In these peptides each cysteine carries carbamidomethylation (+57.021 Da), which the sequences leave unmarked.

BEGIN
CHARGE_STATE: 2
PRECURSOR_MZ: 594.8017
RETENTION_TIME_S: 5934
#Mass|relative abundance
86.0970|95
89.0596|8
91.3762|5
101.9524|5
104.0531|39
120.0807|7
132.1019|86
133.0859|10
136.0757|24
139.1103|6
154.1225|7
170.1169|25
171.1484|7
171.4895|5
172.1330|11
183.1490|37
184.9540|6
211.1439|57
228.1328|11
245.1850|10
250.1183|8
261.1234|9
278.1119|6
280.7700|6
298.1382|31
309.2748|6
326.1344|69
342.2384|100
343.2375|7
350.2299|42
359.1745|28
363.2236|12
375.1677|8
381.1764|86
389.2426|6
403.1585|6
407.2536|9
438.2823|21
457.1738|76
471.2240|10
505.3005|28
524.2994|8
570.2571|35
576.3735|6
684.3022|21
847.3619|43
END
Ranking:
1. [Gln->pyro-Glu]-QDVMLNYPLL, probability 99%
Formula: C55H85N11O16S; Calculated monoisotopic mass: 1187.5896 Da; Error: -0.7 ppm; Share of listed intensity explained: 72%; Bond coverage: 7 of 9; Protein match: 116 kDa U5 small nuclear ribonucleoprotein component (PSYICH_LOCUS14224, A0A9P0DBP5); Position in protein: 960-969; Organism: Psylliodes chrysocephalus; Residues whose order the peaks leave open: Q1-V3
Explained peaks: 86.0970 = immonium L/I | 104.0531 = immonium M | 132.1019 = y1 | 136.0757 = immonium Y | 183.1490 = PL-CO internal | 211.1439 = PL internal | 228.1328 = LN internal | 245.1850 = y2 | 250.1183 = NY-CO internal | 261.1234 = YP internal | 278.1119 = NY internal | 298.1382 = a3 | 326.1344 = b3 | 342.2384 = y3 | 359.1745 = MLN internal | 375.1677 = NYP internal | 457.1738 = b4 | 505.3005 = y4 | 570.2571 = b5 | 684.3022 = b6 | 847.3619 = b7

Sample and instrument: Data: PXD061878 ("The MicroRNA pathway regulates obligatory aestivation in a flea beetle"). Sample origin: Psylliodes chrysocephalus. Sample conditions: material: whole body, adult females (pool of 4). Digestion of the proteins employed trypsin. Fragmentation was carried out by HCD, with Q Exactive as the instrument.